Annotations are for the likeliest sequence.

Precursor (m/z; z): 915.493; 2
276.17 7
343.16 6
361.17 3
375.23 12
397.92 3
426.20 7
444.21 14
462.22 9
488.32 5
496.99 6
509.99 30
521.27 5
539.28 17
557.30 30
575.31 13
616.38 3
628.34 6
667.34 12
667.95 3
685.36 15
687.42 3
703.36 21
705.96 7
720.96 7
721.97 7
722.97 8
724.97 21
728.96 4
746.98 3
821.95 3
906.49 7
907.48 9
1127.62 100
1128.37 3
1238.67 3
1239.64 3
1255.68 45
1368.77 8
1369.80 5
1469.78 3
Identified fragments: y10 1127.62; y11 1255.68; b6-H2O 557.30; b7 703.36; b7-H2O 685.36; b5-H2O 444.21; b6 575.31; y3 375.23; b5 462.22; y12 1368.77; precursor-H2O 2+ 906.49; y2 276.17; b4-H2O 343.16; y11 2+ 628.34; y4 488.32; y5 616.38; y11-NH3 1238.67; y6 687.42; b4 361.17
Interpretation: TSTATIQPSQQAQIVTR - 99%
Modifications: none
Elemental formula: C76H132N24O28
Calculated mass: 1828.9643 Da
Protein match: TOX high mobility group box family member 4 (TOX4, O94842)
Measured neutral mass: 1828.971 Da

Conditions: Sample: Homo sapiens. The method of fragmentation was HCD.